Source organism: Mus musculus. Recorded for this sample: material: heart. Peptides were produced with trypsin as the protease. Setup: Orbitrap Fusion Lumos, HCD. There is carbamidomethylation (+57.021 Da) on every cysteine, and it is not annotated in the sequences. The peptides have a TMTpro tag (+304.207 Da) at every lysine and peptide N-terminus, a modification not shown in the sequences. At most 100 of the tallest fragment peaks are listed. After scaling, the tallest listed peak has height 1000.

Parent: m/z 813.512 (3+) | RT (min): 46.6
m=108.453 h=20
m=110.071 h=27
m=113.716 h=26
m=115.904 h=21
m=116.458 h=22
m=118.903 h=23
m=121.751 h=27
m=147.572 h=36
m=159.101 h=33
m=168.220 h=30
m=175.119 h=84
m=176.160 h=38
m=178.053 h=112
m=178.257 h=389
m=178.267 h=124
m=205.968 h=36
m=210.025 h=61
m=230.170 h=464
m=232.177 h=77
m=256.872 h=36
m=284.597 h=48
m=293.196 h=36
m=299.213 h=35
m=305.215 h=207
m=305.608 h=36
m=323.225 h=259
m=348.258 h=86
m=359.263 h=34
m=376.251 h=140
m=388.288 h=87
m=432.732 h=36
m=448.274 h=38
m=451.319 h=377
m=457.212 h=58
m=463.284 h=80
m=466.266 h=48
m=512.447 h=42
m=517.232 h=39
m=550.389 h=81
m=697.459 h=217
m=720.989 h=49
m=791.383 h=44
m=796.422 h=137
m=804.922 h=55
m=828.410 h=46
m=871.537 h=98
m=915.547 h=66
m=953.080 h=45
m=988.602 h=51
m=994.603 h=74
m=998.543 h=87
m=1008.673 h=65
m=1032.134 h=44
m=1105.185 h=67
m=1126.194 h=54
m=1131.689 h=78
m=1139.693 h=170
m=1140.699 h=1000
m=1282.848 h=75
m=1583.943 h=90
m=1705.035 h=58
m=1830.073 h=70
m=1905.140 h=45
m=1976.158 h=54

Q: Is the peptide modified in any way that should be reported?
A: Nope.

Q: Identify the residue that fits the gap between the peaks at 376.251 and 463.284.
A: The match is serine (S): gap 87.033, residue mass 87.032.

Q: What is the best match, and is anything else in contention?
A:
1. ASIKKGEDFVK (near certain)

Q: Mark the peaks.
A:
| m/z | ion |
|---|---|
| 305.215 | tag ion |
| 348.258 | a1 |
| 376.251 | b1 |
| 451.319 | y1 |
| 463.284 | b2 |
| 550.389 | y2 |
| 697.459 | y3 |
| 720.989 | b5^2 |
| 871.537 | b8^2 |
| 994.603 | b10^2 |
| 998.543 | y6 |
| 1008.673 | b4 |
| 1032.134 | y10^2 |

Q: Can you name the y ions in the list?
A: y1, y2, y3, y6 and y10.